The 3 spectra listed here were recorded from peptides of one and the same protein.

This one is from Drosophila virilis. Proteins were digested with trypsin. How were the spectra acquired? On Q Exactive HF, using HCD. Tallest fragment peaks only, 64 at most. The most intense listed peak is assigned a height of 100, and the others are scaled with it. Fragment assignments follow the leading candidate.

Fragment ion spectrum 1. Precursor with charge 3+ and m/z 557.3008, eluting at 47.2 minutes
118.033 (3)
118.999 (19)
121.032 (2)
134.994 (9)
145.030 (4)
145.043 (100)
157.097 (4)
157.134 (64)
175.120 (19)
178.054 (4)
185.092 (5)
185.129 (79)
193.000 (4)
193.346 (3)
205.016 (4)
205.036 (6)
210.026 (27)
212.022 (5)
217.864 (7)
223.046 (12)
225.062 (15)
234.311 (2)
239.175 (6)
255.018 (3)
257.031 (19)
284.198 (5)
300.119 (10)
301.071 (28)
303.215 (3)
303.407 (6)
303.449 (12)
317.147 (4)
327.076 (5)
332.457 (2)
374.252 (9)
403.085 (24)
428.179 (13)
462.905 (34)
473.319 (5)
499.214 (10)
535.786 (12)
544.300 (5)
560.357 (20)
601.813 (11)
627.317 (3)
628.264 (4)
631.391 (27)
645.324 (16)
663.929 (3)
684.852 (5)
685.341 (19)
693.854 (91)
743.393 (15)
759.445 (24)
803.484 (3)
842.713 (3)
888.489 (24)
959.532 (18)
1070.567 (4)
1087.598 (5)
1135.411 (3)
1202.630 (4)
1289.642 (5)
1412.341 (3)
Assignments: 175.120 -> y1, 303.215 -> y2, 374.252 -> y3, 473.319 -> y4, 560.357 -> y5, 631.391 -> y6, 759.445 -> y7, 888.489 -> y8, 959.532 -> y9, 1087.598 -> y10, 544.300 -> y10++, 1202.630 -> y11, 601.813 -> y11++, 1289.642 -> y12, 645.324 -> y12++, 693.854 -> y13++, 462.905 -> y13+++, 743.393 -> y14++, 185.129 -> b2, 284.198 -> b3, 1070.567 -> y10-NH3, 535.786 -> y10-NH3++, 684.852 -> y13-H2O++, 685.341 -> y13-NH3++, 157.134 -> a2, 157.097 -> PS-CO internal, 185.092 -> PS internal, 300.119 -> PSD internal, 428.179 -> PSDQ internal, 499.214 -> PSDQA internal, 628.264 -> PSDQAE internal
Putative peptide: ALVPSDQAEQASVAKR
Match probability: 0.99

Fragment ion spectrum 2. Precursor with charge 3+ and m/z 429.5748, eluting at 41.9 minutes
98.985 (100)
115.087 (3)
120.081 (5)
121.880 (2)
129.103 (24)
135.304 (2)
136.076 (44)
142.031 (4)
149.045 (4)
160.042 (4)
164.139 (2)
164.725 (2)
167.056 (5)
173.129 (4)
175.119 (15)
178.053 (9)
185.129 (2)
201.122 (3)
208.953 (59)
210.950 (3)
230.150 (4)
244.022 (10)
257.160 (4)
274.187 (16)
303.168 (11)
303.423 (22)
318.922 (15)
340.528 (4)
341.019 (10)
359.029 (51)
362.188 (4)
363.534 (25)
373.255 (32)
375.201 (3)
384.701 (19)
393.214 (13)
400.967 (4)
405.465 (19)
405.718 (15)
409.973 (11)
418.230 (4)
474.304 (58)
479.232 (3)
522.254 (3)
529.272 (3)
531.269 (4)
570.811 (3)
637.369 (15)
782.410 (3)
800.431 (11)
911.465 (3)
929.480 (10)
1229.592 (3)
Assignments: 175.119 -> y1, 274.187 -> y2, 373.255 -> y3, 474.304 -> y4, 637.369 -> y5, 800.431 -> y6, 929.480 -> y7, 230.150 -> b2, 257.160 -> y2-NH3, 782.410 -> y6-H2O, 911.465 -> y7-H2O, 570.811 -> y9-H2O++, 522.254 -> TKEY internal, 136.076 -> immonium Y
Putative peptide: KTKEYYTVVR
Match probability: 0.99

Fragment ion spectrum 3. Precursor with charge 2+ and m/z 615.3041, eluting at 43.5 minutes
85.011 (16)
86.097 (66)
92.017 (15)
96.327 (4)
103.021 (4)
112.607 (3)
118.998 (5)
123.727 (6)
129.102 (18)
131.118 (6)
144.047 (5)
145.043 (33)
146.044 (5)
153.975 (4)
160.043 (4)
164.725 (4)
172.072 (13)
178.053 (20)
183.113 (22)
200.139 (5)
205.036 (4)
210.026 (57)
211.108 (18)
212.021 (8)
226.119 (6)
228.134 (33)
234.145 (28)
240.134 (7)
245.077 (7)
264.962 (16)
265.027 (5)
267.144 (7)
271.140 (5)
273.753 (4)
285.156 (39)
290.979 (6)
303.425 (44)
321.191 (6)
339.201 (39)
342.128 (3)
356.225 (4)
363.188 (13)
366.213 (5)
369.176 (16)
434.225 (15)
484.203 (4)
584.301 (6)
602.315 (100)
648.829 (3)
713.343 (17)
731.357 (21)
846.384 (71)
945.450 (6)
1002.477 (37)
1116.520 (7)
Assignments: 234.145 -> y2, 363.188 -> y3, 434.225 -> y4, 602.315 -> y6, 731.357 -> y7, 846.384 -> y8, 945.450 -> y9, 1002.477 -> y10, 1116.520 -> y11, 228.134 -> b2, 285.156 -> b3, 129.102 -> y1-H2O, 584.301 -> y6-H2O, 713.343 -> y7-H2O, 211.108 -> b2-NH3, 267.144 -> b3-H2O, 366.213 -> b4-H2O, 200.139 -> a2, 172.072 -> NG internal, 240.134 -> PAA internal, 245.077 -> DE internal, 271.140 -> NGV internal, 342.128 -> DEP internal, 369.176 -> EPAA internal, 86.097 -> immonium L/I
Putative peptide: LNGVDEPAAESK
Match probability: 0.99

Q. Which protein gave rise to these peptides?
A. Uncharacterized protein, isoform A (Dvir\GJ14769, B4MEJ1).